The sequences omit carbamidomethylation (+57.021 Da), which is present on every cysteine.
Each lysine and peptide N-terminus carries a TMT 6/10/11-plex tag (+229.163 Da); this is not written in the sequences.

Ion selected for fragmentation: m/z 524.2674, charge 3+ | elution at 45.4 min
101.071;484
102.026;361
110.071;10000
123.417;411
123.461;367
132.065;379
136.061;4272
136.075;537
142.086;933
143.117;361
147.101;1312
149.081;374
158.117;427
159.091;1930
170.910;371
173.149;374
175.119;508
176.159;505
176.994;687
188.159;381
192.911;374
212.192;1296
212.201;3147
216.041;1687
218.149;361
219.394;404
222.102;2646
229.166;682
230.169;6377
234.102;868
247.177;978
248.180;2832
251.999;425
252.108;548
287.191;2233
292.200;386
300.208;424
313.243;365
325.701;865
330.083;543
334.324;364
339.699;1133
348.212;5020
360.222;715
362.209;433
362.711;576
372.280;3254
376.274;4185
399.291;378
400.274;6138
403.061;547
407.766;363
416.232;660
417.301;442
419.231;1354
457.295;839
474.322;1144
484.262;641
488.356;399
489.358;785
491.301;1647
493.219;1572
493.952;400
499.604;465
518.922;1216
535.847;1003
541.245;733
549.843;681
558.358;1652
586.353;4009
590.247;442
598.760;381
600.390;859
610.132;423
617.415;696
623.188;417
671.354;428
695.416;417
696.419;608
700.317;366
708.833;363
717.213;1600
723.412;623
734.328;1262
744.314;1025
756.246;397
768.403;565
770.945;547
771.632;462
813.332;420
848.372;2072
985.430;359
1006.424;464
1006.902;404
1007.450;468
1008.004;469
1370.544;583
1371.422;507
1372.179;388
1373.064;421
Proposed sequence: GIWHNY(ph)DK
How sure: almost certain
Competing matches: none
Mods: phosphorylation on Y6 | Elemental formula: C64[13C]8H106N15[15N]2O20P | Calculated monoisotopic mass: 1569.7747 Da | Mass error: +3.6 ppm | Intensity explained: 46% | Bond coverage: 7 of 7 | Precursor neutral mass: 1569.780 Da
Annotated peaks: 376.274 (y_1+), 491.301 (y_2+), 734.328 (y_3+), 848.372 (y_4+), 985.430 (y_5+), 493.219 (y_5++), 287.191 (b_1+), 400.274 (b_2+), 586.353 (b_3+), 723.412 (b_4+), 362.209 (b_4++), 419.231 (b_5++), 372.280 (a_2+), 558.358 (a_3+), 695.416 (a_4+), 110.071 (imm(H)), 136.075 (imm(Y)), 159.091 (imm(W)), 216.041 (imm(Y(ph))), 230.169 (tag ion)

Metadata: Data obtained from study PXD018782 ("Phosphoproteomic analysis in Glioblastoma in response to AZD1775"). The sample analysed here came from Homo sapiens. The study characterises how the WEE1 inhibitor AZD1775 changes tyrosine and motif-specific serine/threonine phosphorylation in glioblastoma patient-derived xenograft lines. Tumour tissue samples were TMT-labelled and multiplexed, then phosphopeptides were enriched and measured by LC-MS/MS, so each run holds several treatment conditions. The digestion used trypsin. Fragmentation technique: HCD.